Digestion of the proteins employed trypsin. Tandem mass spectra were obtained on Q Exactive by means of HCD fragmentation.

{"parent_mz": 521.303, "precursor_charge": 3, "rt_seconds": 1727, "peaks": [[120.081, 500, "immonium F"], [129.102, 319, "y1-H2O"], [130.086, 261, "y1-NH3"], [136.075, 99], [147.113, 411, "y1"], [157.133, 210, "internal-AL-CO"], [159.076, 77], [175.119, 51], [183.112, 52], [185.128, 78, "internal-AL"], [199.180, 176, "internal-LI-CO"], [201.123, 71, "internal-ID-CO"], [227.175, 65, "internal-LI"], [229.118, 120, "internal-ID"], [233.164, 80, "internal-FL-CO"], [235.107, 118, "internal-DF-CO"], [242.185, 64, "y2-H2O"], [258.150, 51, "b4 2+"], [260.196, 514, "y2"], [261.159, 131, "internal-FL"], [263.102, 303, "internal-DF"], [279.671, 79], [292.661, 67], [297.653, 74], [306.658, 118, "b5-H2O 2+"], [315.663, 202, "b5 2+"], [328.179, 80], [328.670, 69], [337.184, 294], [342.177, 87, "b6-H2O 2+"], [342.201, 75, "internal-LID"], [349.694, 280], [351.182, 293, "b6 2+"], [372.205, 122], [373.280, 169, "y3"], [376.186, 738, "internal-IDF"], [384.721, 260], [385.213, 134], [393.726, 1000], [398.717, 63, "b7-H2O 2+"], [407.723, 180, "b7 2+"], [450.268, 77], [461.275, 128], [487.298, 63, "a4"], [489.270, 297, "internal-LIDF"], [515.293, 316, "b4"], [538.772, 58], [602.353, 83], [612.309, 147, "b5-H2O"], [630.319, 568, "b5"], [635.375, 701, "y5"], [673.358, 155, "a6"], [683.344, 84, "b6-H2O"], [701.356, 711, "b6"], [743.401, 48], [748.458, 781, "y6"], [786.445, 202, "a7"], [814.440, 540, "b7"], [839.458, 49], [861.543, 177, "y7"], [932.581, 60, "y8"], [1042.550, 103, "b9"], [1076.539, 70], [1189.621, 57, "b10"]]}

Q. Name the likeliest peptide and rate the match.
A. RKTEDALIDFLLK
Confidence in the match: 99%
Competing matches: none in contention

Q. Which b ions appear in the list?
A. b4, b5, b6, b7, b9 and b10.

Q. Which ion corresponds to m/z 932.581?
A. It is y8 at m/z 932.581: the last 8 residues (ALIDFLLK), charge 1+.

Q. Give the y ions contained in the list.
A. y1, y2, y3, y5, y6, y7 and y8.

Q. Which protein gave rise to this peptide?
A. DUF1911 domain-containing protein (Cthe_2826, A3DJ96, Acetivibrio thermocellus), residues 130 to 142.